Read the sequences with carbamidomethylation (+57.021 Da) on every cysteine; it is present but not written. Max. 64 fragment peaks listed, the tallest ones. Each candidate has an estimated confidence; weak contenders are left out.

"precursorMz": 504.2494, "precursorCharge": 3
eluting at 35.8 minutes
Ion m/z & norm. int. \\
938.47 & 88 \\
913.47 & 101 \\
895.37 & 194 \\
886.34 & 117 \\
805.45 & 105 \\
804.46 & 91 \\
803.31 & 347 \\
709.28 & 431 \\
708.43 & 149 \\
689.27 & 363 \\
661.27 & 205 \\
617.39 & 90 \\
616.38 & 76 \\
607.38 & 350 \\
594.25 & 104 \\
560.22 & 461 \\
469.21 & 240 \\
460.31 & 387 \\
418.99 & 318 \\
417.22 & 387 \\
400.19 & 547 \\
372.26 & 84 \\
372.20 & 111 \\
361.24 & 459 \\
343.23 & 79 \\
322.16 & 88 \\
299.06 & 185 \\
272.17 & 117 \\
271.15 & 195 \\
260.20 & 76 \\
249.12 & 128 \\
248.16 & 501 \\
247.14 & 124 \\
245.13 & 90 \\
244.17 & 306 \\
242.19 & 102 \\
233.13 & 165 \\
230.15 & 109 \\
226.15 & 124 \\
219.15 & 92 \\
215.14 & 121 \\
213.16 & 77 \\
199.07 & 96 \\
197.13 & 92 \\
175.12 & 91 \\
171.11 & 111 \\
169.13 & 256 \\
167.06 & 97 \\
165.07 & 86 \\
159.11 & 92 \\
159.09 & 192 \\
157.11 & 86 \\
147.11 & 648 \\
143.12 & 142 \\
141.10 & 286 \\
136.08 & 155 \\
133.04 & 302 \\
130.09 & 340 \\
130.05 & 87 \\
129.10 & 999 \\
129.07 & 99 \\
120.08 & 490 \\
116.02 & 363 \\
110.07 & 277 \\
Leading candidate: RNECENTFVLTK
Posterior probability: 0.99
Precursor error: +1.2 ppm
Bond coverage: 10 of 11
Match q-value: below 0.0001
Order taken from the database: R1-N2
Fragment ions: 147.11 = y1, 248.16 = y2, 361.24 = y3, 460.31 = y4, 607.38 = y5, 708.43 = y6, 271.15 = b2, 400.19 = b3, 560.22 = b4, 689.27 = b5, 803.31 = b6, 129.10 = y1-18, 130.09 = y1-17, 230.15 = y2-18, 343.23 = y3-18, 804.46 = y7-18, 805.45 = y7-17, 886.34 = b7-18, 372.20 = a3, 661.27 = a5, 197.13 = internal-LT-18, 213.16 = internal-VL, 215.14 = internal-LT, 219.15 = internal-FV-28, 247.14 = internal-FV, 249.12 = internal-TF, 120.08 = immonium F, 133.04 = immonium C(cam)

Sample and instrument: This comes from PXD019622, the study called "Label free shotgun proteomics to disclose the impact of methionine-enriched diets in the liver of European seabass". Sampled organism(s): Dicentrarchus labrax. Recorded for this sample: material: liver; time: 85 days of feeding. The protease used was trypsin. Acquisition instrument: Q Exactive.